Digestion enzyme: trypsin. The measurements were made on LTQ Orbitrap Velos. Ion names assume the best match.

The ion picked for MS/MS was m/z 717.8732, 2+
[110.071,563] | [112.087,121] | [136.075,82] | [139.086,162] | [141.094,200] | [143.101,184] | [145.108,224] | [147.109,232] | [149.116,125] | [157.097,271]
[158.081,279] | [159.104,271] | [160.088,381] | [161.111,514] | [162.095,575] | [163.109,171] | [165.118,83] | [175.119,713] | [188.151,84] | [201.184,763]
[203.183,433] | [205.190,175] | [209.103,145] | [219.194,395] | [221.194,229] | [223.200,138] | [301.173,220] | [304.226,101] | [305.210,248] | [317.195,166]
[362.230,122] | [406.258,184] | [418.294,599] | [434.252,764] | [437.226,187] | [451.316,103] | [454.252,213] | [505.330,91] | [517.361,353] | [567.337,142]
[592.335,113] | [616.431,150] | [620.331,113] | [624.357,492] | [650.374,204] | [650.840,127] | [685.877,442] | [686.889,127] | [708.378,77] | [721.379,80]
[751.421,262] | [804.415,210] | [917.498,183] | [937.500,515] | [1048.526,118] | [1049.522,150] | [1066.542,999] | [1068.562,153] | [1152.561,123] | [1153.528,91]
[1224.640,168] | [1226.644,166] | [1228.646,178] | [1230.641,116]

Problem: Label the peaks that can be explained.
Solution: 110.071 immonium H, 112.087 immonium R-NH3, 175.119 y1, 305.210 whole tag, 317.195 y3, 406.258 a1, 434.252 b1, 437.226 y4-NH3, 454.252 y4, 567.337 y5, 592.335 a2, 620.331 b2, 650.374 y6-CH4SO, 685.877 p-CH4SO^2, 721.379 b3, 751.421 y7-CH4SO, 804.415 b4-CH4SO, 917.498 b5-CH4SO, 937.500 y8-CH4SO

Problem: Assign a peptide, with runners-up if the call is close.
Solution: (+304.21)-EWTM(+15.99)LHAAR
Confidence: 99%
Runners-up: none close

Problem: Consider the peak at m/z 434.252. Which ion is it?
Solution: Ion: b1. m/z: 434.252. Corresponds to the first residue (E), charge 1+.

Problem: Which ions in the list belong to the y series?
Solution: y1, y3, y4 and y5.